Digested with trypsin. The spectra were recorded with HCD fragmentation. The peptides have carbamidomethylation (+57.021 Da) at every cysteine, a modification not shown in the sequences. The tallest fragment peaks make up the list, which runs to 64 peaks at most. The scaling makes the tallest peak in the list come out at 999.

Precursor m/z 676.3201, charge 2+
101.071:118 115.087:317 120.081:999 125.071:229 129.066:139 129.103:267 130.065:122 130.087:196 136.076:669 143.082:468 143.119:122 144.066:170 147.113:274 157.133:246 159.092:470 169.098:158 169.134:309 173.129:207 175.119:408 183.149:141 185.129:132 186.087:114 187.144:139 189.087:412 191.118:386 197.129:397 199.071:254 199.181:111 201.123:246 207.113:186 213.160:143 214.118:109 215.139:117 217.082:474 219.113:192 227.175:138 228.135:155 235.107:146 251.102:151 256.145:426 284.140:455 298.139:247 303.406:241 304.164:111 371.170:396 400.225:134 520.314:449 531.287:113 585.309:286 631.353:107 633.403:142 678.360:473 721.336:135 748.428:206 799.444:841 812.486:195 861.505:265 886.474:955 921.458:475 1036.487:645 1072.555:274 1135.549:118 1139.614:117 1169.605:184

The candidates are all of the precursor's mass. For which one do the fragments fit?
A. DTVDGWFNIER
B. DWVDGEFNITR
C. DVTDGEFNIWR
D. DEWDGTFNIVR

Result: A, DTVDGWFNIER. Matched b and y ions: 8 for A, 1 for B, 3 for C and 1 for D.

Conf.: near certain, 99%
Matched peaks: 120.08 = imm(F) | 1036.49 = y8 | 921.46 = y7 | 217.08 = b2 | 678.36 = y5 | 159.09 = imm(W) | 189.09 = a2 | 175.12 = y1 | 199.07 = b2-H2O | 298.14 = b3-H2O | 400.23 = y3-NH3 | 1135.55 = y9 | 531.29 = y4 | 304.16 = y2